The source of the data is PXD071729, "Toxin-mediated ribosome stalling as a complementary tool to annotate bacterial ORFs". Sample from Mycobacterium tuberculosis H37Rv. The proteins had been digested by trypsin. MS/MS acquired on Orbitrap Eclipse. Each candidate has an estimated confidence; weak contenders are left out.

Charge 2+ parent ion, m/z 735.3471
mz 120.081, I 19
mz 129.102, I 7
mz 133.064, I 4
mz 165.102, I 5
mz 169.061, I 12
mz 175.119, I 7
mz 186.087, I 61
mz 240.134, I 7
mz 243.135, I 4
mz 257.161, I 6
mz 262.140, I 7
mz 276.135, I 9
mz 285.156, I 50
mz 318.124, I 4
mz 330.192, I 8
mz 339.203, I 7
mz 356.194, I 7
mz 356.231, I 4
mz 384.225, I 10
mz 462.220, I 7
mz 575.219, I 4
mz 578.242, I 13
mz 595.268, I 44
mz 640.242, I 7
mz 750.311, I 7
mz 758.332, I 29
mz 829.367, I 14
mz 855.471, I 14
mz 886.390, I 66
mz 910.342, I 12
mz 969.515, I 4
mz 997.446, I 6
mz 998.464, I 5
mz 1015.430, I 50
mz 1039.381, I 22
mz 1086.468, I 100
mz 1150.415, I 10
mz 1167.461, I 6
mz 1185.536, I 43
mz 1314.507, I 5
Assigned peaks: 175.119 (y1), 595.268 (y4), 758.332 (y5), 829.367 (y6), 886.390 (y7), 1015.430 (y8), 1086.468 (y9), 1185.536 (y10), 186.087 (b2), 285.156 (b3), 384.225 (b4), 318.124 (y2-NH3), 578.242 (y4-NH3), 169.061 (b2-NH3), 257.161 (a3), 356.231 (a4)
Hits:
1. ANVVAEGAYPYC(cam)R, probability 99%
Theoretical neutral mass: 1468.6769 Da
Matched intensity: 73%
From protein: Molybdopterin synthase catalytic subunit 1 (moaE1, P9WJR3)
Residues: 2-14